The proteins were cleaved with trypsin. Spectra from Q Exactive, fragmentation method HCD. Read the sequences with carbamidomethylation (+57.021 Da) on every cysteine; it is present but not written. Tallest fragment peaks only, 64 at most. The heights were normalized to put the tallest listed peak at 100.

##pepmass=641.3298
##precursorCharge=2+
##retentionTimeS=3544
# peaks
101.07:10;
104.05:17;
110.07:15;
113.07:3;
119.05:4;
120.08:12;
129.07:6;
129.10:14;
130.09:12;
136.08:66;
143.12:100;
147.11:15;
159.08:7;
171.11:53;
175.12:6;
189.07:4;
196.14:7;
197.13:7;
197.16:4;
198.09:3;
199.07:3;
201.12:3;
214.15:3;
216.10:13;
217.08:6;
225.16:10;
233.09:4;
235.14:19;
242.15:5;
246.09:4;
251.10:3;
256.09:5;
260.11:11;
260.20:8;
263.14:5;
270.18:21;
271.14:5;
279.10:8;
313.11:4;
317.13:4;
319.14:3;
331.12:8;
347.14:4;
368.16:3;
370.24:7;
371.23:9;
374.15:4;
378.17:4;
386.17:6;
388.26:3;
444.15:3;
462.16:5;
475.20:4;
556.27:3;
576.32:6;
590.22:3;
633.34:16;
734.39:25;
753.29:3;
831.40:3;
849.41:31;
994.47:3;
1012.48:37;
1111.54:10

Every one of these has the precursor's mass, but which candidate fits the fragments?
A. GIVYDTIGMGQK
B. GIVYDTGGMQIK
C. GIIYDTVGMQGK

B fits best. The b and y ions that match come to 9 for A, 12 for B and 4 for C.

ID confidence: firm, 99%
Annotation: 101.07: Q immonium, 104.05: M immonium, 129.10: y1-H2O, 130.09: y1-NH3, 136.08: Y immonium, 143.12: a2, 147.11: y1, 159.08: internal TG, 171.11: b2, 189.07: internal GM, 198.09: internal TGG-H2O, 199.07: internal DT-H2O, 214.15: internal QI-CO, 216.10: internal TGG, 217.08: internal DT, 235.14: internal VY-CO, 242.15: internal QI, 246.09: internal GGM, 251.10: internal YD-CO, 260.11: internal MQ, 260.20: y2, 263.14: internal VY, 270.18: b3, 279.10: internal YD, 317.13: internal GMQ, 331.12: internal DTGG, 347.14: internal TGGM, 370.24: y3-H2O, 371.23: y3-NH3, 374.15: internal GGMQ, 378.17: internal VYD, 388.26: y3, 556.27: y10^2, 576.32: y5, 633.34: y6, 734.39: y7, 831.40: y8-H2O, 849.41: y8, 994.47: y9-H2O, 1012.48: y9, 1111.54: y10